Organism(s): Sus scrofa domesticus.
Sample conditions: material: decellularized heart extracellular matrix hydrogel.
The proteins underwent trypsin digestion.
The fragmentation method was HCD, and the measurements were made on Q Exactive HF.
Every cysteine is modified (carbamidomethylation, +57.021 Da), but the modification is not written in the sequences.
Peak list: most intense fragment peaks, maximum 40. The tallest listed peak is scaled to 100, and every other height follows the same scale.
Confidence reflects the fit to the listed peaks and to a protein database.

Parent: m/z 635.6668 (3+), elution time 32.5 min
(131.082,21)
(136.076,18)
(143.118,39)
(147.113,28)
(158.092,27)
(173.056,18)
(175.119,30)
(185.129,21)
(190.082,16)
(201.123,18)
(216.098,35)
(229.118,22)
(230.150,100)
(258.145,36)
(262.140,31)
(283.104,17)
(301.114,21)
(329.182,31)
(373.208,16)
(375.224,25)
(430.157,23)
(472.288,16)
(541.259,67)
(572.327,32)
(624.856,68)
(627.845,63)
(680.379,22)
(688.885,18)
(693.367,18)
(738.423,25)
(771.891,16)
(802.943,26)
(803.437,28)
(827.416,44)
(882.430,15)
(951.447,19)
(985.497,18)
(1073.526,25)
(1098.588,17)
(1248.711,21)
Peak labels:
147.113	y1 +K
262.140	y2 +D
375.224	y3 +I
1248.711	y11
624.856	y11^2+
688.885	y12^2+ +Q
738.423	y13^2+ +V
802.943	y14^2+ +E
173.056	b2 +DG
301.114	b3 +Q
430.157	b4 +E
680.379	y12-NH3^2+
283.104	b3-H2O
803.437	y14^2+ isotope
Peptide call: DGQEVQPGDRVHIVIDK (99%)
Precursor error: +1.8 ppm | Matched intensity: 32% | Cleavages seen: 8 of 16 | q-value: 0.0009 | Observed mass: 1903.979 Da